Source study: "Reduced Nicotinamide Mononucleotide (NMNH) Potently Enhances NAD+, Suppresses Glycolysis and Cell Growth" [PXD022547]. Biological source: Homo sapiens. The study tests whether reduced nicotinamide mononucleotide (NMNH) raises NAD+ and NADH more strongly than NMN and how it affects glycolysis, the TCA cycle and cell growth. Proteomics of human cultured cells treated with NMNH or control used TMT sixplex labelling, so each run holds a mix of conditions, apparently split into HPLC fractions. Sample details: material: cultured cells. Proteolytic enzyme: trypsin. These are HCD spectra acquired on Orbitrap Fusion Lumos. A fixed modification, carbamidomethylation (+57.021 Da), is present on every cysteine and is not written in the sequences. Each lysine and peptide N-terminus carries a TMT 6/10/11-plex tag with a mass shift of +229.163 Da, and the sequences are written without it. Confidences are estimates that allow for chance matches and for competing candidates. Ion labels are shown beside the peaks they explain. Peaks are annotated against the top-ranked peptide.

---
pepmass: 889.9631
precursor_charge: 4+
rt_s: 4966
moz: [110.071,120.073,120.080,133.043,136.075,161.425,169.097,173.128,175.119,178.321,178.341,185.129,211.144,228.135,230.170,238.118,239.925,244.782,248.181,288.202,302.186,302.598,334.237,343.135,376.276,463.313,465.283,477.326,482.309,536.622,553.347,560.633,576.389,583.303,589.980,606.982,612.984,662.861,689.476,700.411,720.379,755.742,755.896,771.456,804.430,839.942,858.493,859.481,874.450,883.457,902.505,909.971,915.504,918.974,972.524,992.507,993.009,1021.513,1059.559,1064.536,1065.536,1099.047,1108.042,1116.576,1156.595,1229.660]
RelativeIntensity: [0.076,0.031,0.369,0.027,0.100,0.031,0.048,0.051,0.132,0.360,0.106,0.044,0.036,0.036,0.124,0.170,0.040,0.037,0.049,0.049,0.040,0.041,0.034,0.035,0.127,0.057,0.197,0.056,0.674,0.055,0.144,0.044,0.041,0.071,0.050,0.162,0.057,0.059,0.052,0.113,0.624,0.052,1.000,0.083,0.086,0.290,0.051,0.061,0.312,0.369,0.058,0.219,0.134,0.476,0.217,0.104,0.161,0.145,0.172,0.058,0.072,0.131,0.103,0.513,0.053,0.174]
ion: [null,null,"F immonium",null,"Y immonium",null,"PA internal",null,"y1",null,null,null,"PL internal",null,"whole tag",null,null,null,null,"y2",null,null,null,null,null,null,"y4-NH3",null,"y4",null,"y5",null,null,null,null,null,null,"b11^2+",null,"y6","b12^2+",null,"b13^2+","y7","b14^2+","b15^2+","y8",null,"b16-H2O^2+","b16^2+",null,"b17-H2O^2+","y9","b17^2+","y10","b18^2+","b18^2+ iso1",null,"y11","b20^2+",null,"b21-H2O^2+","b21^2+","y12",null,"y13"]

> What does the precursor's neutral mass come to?
3555.823 Da, the result of (m/z minus 1.00728) times 4.

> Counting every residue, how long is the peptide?
35 residues.

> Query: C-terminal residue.
Arginine [R].

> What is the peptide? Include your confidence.
GPSPRPPATAYDAPASAFGSSLLGSGGSAFAPPLR
Confidence: confident, 99%

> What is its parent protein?
RelA-associated inhibitor (PPP1R13L, Q8WUF5), residues 201 to 235.

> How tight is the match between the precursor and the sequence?
The mass error is -2.3 ppm, as the calculated m/z is 889.9651.